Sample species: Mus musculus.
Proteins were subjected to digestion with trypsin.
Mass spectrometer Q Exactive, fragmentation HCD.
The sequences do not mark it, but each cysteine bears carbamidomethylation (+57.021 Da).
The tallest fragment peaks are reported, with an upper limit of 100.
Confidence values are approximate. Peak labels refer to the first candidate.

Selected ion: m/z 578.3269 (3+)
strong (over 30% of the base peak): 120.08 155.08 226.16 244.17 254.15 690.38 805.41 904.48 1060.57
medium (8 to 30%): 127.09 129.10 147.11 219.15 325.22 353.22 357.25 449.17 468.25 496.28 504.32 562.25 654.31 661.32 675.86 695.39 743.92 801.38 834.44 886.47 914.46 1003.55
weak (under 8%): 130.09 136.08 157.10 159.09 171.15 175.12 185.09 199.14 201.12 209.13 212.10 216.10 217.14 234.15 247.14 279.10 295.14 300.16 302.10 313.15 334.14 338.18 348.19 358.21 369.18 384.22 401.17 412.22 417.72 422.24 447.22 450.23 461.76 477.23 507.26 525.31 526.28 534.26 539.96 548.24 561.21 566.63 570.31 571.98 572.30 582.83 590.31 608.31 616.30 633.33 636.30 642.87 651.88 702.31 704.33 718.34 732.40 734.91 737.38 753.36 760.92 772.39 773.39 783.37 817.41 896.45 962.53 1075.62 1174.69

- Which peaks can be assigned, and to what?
  imm F	120.08
y1-H2O	129.10
y1-NH3	130.09
y1	147.11
a2	219.15
y2	234.15
b2	247.14
y3	348.19
y7^2	417.72
y4	477.23
y13^3	496.28
y5-H2O	572.30
y5	590.31
y11-H2O^2	642.87
y11^2	651.88
y12^2	695.39
y13-H2O^2	734.91
y6	737.38
y13^2	743.92
y7-NH3	817.41
y7	834.44
y8	962.53
y9	1075.62
y10	1174.69

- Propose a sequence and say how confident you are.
  - VFPSQVLKPFLENSK | 99%